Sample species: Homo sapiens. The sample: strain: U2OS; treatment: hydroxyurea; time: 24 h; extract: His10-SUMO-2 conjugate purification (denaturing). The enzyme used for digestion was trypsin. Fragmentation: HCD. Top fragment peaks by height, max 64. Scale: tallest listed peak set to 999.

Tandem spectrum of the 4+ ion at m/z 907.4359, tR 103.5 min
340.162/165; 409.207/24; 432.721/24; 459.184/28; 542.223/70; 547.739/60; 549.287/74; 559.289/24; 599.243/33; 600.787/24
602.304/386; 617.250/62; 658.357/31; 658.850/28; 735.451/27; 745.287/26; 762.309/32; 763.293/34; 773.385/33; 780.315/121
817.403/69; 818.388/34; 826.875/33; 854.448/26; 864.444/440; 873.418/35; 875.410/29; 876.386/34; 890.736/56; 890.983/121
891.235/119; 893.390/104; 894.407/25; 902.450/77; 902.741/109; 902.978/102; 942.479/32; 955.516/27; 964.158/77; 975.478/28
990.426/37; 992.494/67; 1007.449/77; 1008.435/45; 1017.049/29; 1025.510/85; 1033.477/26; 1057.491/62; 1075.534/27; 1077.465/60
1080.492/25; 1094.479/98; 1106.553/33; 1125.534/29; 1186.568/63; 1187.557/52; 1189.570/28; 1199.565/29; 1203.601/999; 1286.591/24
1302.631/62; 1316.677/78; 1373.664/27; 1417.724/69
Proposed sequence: TSQNDAYLNSPSLNFVTDNQTLPNQPAFSSIDK
Posterior probability: 90%
Modified residues: none
Chemical formula: C157H240N42O57
Calculated monoisotopic mass: 3625.7172 Da
Error: -0.8 ppm
Share of listed intensity explained: 65%
Cleavages seen: 13 of 32
Protein: Zinc finger protein 148 (ZNF148, Q9UQR1)
Species: Homo sapiens
Observed mass: 3625.714 Da
Assignments:
y5+	549.287
y8+	864.444
y8++	432.721
y9+	992.494
y10+	1106.553
y11+	1203.601
y11++	602.304
y12+	1316.677
y12++	658.850
y13+	1417.724
y14++	773.385
b6+	617.250
b7+	780.315
b8+	893.390
b9+	1007.449
b10+	1094.479
y6-NH3++	340.162
y9-NH3+	975.478
y11-NH3+	1186.568
b6-H2O+	599.243
b7-H2O+	762.309
b7-NH3+	763.293
b8-NH3+	876.386
b9-NH3+	990.426
b10-NH3+	1077.465
int TDNQ	459.184
int PSLNF	559.289
int PSLNFV	658.357